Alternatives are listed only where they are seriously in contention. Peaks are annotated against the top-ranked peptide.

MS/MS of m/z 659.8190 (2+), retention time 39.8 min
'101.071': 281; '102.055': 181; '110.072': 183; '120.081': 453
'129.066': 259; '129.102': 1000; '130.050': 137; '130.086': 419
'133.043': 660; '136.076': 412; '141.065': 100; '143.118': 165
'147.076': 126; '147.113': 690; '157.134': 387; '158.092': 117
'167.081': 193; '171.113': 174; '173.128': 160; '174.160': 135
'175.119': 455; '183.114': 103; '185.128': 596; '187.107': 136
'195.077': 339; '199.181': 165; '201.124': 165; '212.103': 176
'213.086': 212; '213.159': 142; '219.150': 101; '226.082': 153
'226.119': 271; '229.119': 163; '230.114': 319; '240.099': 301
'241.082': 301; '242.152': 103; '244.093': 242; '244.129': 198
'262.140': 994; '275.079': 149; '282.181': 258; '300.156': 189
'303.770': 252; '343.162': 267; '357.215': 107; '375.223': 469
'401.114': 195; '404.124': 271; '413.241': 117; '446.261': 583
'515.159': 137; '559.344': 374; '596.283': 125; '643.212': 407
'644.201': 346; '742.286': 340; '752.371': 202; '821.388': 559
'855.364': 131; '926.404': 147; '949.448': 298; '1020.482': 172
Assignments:
  147.113 y1
  262.140 y2
  375.223 y3
  446.261 y4
  559.344 y5
  129.102 y1-H2O
  130.086 y1-NH3
  244.129 y2-H2O
  357.215 y3-H2O
  240.099 b2-H2O
  241.082 b2-NH3
  401.114 b3-NH3
  515.159 b4-NH3
  643.212 b5-H2O
  644.201 b5-NH3
  742.286 b6-H2O
  855.364 b7-H2O
  926.404 b8-H2O
  101.071 a1
  230.114 a2
  300.156 int. ALD
  343.162 int. NEV
  404.124 int. EC[+57.0215]N
  413.241 int. EVLA
  102.055 Imm-E
  133.043 Imm-C(cam)
Possible identities:
1. QEC[+57.0215]NEVLALDK 0.99
Modified residues: carbamidomethylation on C3; Molecular formula: C54H91N15O21S; Calculated monoisotopic mass: 1317.6235 Da; Error: -0.0 ppm; Protein match: FK506-binding protein 59 (Fkbp59, Q9VL78); Protein positions: 318-328; Order not fixed by the main ion series: Q1-V6

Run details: The biological material was derived from Drosophila melanogaster. Recorded for this sample: extract: affinity pull-down. Digestion of the proteins employed trypsin. Instrument used: Q Exactive. Fragmentation used: HCD.